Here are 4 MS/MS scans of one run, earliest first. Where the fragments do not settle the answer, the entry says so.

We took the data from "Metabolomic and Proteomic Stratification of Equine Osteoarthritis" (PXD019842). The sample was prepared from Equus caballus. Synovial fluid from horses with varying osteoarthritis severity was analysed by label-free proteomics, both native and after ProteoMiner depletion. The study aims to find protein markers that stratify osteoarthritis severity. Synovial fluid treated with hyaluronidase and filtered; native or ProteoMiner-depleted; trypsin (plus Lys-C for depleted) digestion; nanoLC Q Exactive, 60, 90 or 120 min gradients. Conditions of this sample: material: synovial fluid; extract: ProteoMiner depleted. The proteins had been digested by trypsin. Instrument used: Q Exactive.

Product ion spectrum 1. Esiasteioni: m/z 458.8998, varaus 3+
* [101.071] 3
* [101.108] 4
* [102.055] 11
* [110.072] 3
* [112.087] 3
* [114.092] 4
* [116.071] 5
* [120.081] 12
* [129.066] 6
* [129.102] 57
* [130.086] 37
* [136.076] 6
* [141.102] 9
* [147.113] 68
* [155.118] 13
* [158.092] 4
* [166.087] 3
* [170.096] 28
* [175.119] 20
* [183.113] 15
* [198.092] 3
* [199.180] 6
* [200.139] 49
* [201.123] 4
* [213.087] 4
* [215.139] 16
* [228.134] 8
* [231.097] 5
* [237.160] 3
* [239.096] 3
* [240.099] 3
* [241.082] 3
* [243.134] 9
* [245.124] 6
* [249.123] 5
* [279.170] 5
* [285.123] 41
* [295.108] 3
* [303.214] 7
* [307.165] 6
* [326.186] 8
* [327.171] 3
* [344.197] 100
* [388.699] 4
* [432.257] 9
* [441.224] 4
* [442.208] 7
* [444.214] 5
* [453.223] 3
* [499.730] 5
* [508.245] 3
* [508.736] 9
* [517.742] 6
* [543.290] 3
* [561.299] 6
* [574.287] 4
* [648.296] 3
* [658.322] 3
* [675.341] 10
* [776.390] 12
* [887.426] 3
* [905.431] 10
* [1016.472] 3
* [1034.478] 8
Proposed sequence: NLIEQ(deam)TNEERK - 0.99
Modified residues: deamidation on Q5 | Bonds covered: 9 of 10 | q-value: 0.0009 | Source protein: Clusterin (CLU, Q29482)
Annotated peaks:
| m/z | ion |
|---|---|
| 101.108 | Imm-K |
| 102.055 | Imm-E |
| 112.087 | Imm-R-NH3 |
| 129.102 | y1-H2O |
| 130.086 | y1-NH3 |
| 147.113 | y1 |
| 200.139 | a2 |
| 228.134 | b2 |
| 303.214 | y2 |
| 388.699 | y6²⁺ |
| 432.257 | y3 |
| 444.214 | y7-H2O²⁺ |
| 453.223 | y7²⁺ |
| 508.736 | y8-H2O²⁺ |
| 517.742 | y8²⁺ |
| 543.290 | y4-H2O |
| 561.299 | y4 |
| 574.287 | y9²⁺ |
| 658.322 | y5-NH3 |
| 675.341 | y5 |
| 776.390 | y6 |
| 887.426 | y7-H2O |
| 905.431 | y7 |
| 1016.472 | y8-H2O |
| 1034.478 | y8 |

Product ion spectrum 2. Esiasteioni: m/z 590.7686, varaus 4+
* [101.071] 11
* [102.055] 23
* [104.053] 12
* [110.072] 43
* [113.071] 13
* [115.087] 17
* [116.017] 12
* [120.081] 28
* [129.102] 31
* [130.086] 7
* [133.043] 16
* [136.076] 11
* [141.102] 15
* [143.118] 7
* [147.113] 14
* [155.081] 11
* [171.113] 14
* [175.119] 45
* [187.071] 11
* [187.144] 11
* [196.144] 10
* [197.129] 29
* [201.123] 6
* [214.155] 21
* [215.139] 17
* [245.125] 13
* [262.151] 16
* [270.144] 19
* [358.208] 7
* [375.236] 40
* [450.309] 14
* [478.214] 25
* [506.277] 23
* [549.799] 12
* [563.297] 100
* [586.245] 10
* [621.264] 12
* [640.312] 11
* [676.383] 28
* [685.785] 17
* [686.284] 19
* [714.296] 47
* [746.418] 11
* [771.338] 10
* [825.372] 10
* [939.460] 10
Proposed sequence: KEDSC(cam)QLDH(cam)AEGPC(cam)LGMISR - 0.20; alternatively (cam)-KEDSC(cam)QLDHAEGPC(cam)LGMISR - 0.10; alternatively none of these - 0.70
Annotated peaks for the leading candidate:
| m/z | ion |
|---|---|
| 101.071 | Imm-Q |
| 102.055 | Imm-E |
| 104.053 | Imm-M |
| 110.072 | Imm-H |
| 133.043 | Imm-C(cam) |
| 143.118 | int. LG-CO |
| 155.081 | int. GP |
| 171.113 | int. LG |
| 175.119 | y1 |
| 187.071 | int. EG |
| 201.123 | int. IS |
| 245.125 | y2-NH3 |
| 262.151 | y2 |
| 358.208 | y3-NH3 |
| 375.236 | y3 |
| 506.277 | y4 |
| 563.297 | y5 |
| 621.264 | b10²⁺ |
| 676.383 | y6 |
| 685.785 | b11²⁺ |
| 686.284 | b11²⁺ M+1 |
| 714.296 | b12²⁺ |

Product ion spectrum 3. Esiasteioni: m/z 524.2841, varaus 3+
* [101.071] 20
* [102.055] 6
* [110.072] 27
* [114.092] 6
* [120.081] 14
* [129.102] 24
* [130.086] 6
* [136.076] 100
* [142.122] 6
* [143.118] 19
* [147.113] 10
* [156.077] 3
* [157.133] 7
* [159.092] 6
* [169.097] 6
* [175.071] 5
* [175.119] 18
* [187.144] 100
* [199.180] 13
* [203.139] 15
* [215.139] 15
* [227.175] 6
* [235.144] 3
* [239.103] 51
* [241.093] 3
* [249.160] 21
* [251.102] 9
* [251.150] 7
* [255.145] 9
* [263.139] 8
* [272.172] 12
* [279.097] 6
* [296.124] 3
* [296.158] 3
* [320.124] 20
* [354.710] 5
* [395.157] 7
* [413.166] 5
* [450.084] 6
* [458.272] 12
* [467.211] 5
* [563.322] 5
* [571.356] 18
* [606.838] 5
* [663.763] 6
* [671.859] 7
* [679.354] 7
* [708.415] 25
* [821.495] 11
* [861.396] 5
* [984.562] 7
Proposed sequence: TLGGSGNYLHLSVPR - 0.99
Modified residues: none | Bonds covered: 8 of 14 | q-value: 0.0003 | Source protein: Complement C3 (C3, A0A9L0RG95)
Annotated peaks:
| m/z | ion |
|---|---|
| 110.072 | Imm-H |
| 136.076 | Imm-Y |
| 175.119 | y1 |
| 187.144 | a2 |
| 215.139 | b2 |
| 251.150 | int. LH |
| 255.145 | y2-NH3 |
| 272.172 | y2 |
| 354.710 | y6²⁺ |
| 458.272 | y4 |
| 571.356 | y5 |
| 708.415 | y6 |
| 821.495 | y7 |
| 984.562 | y8 |

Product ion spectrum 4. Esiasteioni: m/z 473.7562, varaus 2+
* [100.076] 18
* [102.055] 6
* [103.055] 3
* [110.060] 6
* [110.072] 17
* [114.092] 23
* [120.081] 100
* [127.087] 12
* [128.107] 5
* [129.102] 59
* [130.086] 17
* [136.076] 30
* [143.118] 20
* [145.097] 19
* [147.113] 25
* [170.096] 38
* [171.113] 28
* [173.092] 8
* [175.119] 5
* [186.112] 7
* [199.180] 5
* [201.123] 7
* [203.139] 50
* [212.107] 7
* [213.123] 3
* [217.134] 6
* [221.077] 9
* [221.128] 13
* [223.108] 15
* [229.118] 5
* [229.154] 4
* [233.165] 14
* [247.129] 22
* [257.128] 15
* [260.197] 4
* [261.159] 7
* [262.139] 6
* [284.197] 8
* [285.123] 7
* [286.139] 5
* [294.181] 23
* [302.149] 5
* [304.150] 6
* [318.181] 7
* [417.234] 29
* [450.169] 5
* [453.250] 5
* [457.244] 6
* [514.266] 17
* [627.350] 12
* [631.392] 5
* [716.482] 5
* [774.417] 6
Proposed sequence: ATFLGYFK - 0.99
Modified residues: none | Bonds covered: 6 of 7 | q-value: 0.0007
Annotated peaks:
| m/z | ion |
|---|---|
| 120.081 | Imm-F |
| 129.102 | y1-H2O |
| 130.086 | y1-NH3 |
| 136.076 | Imm-Y |
| 145.097 | a2 |
| 147.113 | y1 |
| 173.092 | b2 |
| 294.181 | y2 |
| 302.149 | b3-H2O |
| 318.181 | int. FLG |
| 457.244 | y3 |
| 514.266 | y4 |
| 627.350 | y5 |
| 774.417 | y6 |